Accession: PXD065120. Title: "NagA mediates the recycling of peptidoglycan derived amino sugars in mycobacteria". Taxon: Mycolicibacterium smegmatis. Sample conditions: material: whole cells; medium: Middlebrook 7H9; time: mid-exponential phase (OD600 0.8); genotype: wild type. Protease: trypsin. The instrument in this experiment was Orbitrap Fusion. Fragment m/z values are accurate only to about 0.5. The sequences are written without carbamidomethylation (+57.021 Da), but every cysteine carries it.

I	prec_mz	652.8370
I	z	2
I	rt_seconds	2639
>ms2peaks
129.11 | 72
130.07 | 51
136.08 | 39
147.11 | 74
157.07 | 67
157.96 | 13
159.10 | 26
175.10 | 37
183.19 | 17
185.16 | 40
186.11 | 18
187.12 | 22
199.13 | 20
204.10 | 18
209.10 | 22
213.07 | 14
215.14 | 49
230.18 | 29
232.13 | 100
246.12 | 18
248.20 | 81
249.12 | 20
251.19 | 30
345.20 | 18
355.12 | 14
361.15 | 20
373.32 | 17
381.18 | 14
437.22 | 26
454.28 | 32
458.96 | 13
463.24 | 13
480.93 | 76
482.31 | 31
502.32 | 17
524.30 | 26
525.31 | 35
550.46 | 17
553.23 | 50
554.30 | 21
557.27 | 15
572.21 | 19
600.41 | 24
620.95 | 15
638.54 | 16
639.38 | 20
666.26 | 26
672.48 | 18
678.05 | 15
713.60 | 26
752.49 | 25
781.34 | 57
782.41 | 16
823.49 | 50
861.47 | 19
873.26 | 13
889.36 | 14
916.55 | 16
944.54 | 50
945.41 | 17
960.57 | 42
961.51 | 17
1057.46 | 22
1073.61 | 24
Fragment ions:
129.11: y1-H2O
136.08: imm. Y
147.11: y1
204.10: a2
230.18: y2-H2O
232.13: b2
248.20: y2
345.20: b3
361.15: y3
454.28: a4
480.93: y8++
482.31: b4
524.30: y4
553.23: b5
554.30: b5 13C
639.38: y5
666.26: b6
752.49: y6
781.34: b7
782.41: b7 13C
823.49: y7
944.54: b8
945.41: b8 13C
960.57: y8
961.51: y8 13C
1057.46: b9
1073.61: y9
Assignment: ACLHAIDYLTK 99%
Modified residues: only the fixed ones
Calculated mass: 1303.6595 Da
Mass error: -0.0 ppm
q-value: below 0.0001
Protein: Formamidase (MSMEI_4264, I7FH52)
Organism: Mycolicibacterium smegmatis
Observed mass: 1303.659 Da